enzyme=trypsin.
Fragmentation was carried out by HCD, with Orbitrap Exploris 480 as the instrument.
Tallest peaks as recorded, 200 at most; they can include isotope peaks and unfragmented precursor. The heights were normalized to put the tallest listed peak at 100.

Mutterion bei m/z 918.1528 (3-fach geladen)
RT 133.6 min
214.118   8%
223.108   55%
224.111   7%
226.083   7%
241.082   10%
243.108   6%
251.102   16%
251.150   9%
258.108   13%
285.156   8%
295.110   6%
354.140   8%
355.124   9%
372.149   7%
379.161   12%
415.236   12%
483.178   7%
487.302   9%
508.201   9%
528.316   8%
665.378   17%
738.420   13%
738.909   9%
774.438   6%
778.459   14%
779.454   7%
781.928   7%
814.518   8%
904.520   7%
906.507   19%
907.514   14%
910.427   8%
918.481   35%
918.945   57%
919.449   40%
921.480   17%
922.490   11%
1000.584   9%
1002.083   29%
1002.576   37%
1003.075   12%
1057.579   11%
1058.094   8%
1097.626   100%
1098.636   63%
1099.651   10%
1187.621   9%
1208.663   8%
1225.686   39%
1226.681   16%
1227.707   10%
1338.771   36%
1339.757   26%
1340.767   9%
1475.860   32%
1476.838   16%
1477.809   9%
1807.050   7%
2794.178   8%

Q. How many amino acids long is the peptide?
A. Residue count: 24.

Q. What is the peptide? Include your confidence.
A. SYQENQPVFALHLQPGELTLAQLR (99%)

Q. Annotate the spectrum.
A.
223.108 a2
224.111 a2 isotope
243.108 int NQ
251.102 b2
251.150 int LH
258.108 int QE
354.140 int QEN-H2O
372.149 int QEN
379.161 b3
415.236 int PVFA
487.302 y4
508.201 b4
528.316 int PVFAL
665.378 int PVFALH
738.420 y13^2
814.518 y7
1000.584 y9
1002.083 y18^2
1002.576 y18^2 isotope
1003.075 y18^2 2nd isotope
1057.579 y19-NH3^2
1097.626 y10
1098.636 y10 isotope
1208.663 y11-NH3
1225.686 y11
1226.681 y11 isotope
1338.771 y12
1475.860 y13
1807.050 y16